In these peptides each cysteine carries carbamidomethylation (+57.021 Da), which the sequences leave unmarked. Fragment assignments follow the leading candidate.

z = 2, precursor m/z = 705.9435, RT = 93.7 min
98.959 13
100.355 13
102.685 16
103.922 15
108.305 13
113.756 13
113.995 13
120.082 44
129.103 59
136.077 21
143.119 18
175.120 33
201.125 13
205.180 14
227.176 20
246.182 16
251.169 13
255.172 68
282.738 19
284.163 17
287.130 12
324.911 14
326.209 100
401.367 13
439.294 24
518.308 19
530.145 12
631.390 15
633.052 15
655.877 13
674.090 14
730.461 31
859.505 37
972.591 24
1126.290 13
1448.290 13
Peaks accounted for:
326.209: b3
255.172: b2
859.505: y7
175.120: y1
730.461: y6
439.294: b4
972.591: y8
227.176: a2
518.308: y4
631.390: y5
201.125: LS internal
Proposed peptide: [Formyl]-LIALLEVLSQKR
Estimated probability: 85%
Modifications: formylation on the N-terminus | Precursor error: +8.4 ppm | Intensity explained: 47% | Bonds covered: 8 of 11 | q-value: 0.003 | Precursor neutral mass: 1409.872 Da | Residues whose order the peaks leave open: L1-I2, S9-K11

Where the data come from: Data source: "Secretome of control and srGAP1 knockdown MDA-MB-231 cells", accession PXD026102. The sample was obtained from Homo sapiens. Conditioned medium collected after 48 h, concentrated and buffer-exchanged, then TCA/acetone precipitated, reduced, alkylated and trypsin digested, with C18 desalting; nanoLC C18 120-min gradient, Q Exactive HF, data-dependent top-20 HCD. Sample conditions: strain: MDA-MB-231; material: conditioned medium (secretome); health: breast cancer; time: 48 h conditioning. Cleaved with trypsin. Mass spectrometer used: Q Exactive HF.